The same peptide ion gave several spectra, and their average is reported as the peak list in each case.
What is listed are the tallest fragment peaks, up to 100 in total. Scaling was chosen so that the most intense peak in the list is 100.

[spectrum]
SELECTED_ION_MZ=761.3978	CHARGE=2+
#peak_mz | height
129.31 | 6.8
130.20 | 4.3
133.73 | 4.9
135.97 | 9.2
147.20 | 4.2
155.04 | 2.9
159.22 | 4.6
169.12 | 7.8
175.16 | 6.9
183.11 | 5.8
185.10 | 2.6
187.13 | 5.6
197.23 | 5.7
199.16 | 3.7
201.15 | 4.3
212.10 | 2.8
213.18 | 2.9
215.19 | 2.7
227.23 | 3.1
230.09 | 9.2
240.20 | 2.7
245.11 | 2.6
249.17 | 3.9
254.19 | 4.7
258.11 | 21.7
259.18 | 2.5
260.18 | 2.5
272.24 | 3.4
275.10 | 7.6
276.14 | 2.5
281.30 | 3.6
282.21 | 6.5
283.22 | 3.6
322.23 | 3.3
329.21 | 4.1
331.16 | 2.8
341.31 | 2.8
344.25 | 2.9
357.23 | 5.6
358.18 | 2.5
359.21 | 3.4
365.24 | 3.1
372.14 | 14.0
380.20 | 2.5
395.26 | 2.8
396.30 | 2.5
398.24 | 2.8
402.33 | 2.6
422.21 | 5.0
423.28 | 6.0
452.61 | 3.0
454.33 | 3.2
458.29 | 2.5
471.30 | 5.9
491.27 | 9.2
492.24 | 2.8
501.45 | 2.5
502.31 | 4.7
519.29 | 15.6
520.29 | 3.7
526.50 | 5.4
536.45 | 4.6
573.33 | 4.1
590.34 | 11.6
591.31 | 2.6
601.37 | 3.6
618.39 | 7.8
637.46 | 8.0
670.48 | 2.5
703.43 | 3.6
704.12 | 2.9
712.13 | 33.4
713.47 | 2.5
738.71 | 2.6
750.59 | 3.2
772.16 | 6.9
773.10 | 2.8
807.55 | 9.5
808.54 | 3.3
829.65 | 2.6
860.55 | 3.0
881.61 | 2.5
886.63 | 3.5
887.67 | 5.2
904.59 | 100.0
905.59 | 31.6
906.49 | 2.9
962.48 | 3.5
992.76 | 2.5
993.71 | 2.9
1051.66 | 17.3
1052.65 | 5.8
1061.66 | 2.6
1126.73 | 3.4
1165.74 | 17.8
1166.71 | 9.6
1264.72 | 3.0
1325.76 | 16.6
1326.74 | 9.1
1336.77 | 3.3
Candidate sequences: {"VPC[+57.0215]NFPGLTITFR": "99%"}
Elemental formula: C70H108N18O18S | Calculated mass: 1520.7810 Da | Intensity explained: 55% | Bonds covered: 12 of 12 | Stretches of unproven order: none
What each peak is: 169.12 is a2, 175.16 is y1, 197.23 is b2, 322.23 is y2, 329.21 is a3, 357.23 is b3, 423.28 is y3, 454.33 is b4-NH3, 471.30 is b4, 519.29 is y4-NH3, 520.29 is y4-NH3 13C, 536.45 is y4, 590.34 is a5, 601.37 is b5-NH3, 618.39 is b5, 637.46 is y5, 712.13 is y12²⁺, 750.59 is y6, 807.55 is y7, 808.54 is y7 13C, 886.63 is y8-H2O, 904.59 is y8, 905.59 is y8 13C, 1051.66 is y9, 1052.65 is y9 13C, 1165.74 is y10, 1166.71 is y10 13C, 1325.76 is y11, 1326.74 is y11 13C

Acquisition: Source organism: Zea mays. The fragmentation method was HCD. Expect fragment mass errors of up to 0.5 m/z.